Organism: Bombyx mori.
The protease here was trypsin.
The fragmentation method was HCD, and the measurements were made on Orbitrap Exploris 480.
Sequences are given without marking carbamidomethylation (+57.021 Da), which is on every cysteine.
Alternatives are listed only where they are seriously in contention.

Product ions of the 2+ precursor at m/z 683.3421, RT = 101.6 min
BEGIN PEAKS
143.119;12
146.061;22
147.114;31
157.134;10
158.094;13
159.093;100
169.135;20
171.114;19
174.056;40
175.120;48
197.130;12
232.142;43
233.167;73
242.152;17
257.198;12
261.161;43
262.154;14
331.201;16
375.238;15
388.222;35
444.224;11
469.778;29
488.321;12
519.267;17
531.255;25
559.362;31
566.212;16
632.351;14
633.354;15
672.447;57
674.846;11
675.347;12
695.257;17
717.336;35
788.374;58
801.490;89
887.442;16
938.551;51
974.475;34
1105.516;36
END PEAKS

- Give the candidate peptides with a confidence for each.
  FIMSVAWSPDGR (90%)

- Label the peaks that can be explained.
  Imm-W 159.093, a2 233.167, y7 788.374, y1 175.120, b2 261.161, y2 232.142, y10 1105.516, y6 717.336, y9 974.475, y5 531.255, VA internal 171.114, y8 887.442, y1-NH3 158.094, VA-CO internal 143.119, y4 444.224

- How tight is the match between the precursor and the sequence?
  Calculation gives m/z 683.3346, hence an error of +10.9 ppm.

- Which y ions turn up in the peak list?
  y1, y2, y4, y5, y6, y7, y8, y9 and y10.